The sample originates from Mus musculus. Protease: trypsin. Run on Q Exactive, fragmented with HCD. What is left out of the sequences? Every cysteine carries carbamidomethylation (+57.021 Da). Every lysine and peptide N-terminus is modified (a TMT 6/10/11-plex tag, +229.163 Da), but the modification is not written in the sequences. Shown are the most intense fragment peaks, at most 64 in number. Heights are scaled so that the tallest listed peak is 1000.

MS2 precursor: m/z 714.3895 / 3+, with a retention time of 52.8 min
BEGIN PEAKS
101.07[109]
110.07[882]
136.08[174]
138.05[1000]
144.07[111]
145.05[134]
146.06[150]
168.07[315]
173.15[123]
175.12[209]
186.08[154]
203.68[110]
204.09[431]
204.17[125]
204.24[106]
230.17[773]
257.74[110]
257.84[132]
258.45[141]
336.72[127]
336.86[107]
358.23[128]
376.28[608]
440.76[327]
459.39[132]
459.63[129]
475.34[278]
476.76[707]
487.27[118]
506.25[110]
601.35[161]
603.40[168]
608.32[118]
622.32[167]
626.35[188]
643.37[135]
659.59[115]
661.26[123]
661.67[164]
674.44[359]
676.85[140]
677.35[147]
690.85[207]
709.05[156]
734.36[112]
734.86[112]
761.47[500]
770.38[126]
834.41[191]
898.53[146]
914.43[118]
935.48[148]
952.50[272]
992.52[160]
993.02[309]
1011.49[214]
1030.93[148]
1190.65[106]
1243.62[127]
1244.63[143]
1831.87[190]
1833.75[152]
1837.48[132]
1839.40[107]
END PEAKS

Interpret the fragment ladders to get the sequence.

In neutral form, the 3+ precursor at m/z 714.3895 has a mass of 2140.147 Da.

The y ions, taken from the C-terminus, build up from water plus a proton (19.018):
y1 376.28: +357.26 = K(+229.16)
y2 475.34: +99.06 = V
y3 603.40: +128.06 = Q
y4 674.44: +71.04 = A
y5 761.47: +87.03 = S
y6 898.53: +137.06 = H
What is left from the last y ion to MH+: 1242.62 = an unassigned stretch

b ions read from the N-terminal end; the starting point is a proton (1.007):
b1 358.23: +357.22 = Q with the terminal +229.16
b2 487.27: +129.04 = E
b3 643.37: +156.10 = R
b 952.50: +309.13 = an unassigned stretch
b 1243.62: +291.12 = tentatively Q + Y, order unknown

What the steps support is QER<gap 309.13><gap 291.12>HSAQVK; they leave the rest open.

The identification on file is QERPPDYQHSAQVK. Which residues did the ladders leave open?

309.13: PPD, 309.132 by calculation
291.12: YQ, 291.122 by calculation
Calculated mass 2140.143 Da; observed 2140.147 Da.

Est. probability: 0.99
Interpreted peaks: 101.07: immonium Q; 110.07: immonium H; 136.08: immonium Y; 230.17: whole tag; 358.23: b1; 376.28: y1; 440.76: y6-H2O^2; 475.34: y2; 476.76: b6^2; 487.27: b2; 603.40: y3; 622.32: b8^2; 626.35: b3-NH3; 643.37: b3; 674.44: y4; 690.85: b9^2; 734.36: b10^2; 734.86: b10^2 13C; 761.47: y5; 898.53: y6; 935.48: b6-NH3; 952.50: b6; 1243.62: b8; 1244.63: b8 13C